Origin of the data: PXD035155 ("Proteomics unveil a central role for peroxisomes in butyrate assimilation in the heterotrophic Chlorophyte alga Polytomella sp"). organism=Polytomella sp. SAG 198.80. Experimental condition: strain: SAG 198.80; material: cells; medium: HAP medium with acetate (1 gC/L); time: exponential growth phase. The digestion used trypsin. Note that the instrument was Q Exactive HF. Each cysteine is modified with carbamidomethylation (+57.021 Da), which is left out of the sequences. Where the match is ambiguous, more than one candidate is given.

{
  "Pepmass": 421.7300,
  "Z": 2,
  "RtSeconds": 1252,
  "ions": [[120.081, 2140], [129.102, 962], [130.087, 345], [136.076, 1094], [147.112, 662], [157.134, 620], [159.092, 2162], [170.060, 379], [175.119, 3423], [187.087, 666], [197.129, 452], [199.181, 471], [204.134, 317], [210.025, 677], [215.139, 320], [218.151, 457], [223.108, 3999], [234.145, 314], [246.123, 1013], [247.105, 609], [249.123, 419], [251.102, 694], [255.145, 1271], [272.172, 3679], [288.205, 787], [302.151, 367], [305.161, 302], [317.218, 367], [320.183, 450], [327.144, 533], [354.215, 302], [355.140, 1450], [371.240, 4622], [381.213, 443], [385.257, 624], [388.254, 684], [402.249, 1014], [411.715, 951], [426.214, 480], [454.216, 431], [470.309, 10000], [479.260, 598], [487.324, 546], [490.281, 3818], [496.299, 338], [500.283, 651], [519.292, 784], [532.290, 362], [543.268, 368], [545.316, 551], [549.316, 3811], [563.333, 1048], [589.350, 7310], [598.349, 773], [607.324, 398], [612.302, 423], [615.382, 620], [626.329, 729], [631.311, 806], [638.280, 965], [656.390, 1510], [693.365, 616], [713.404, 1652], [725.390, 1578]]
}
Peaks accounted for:
imm(W) 159.092
y1 175.119
y2-NH3 255.145
y2 272.172
y5-NH3++ 320.183
y3-NH3 354.215
b3-H2O 355.140
y3 371.240
y4 470.309
y5 656.390
y6 713.404
Possible sequences:
  EGWVVPR	99%
PTMs: none; Chemical formula: C39H59N11O10; Matched intensity: 38%; Cleavages seen: 6 of 6; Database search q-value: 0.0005; Protein match: Acetyl-coenzyme A synthetase (PPAR00522_LOCUS11893, A0A6U0VSC6); Residues whose order the peaks leave open: none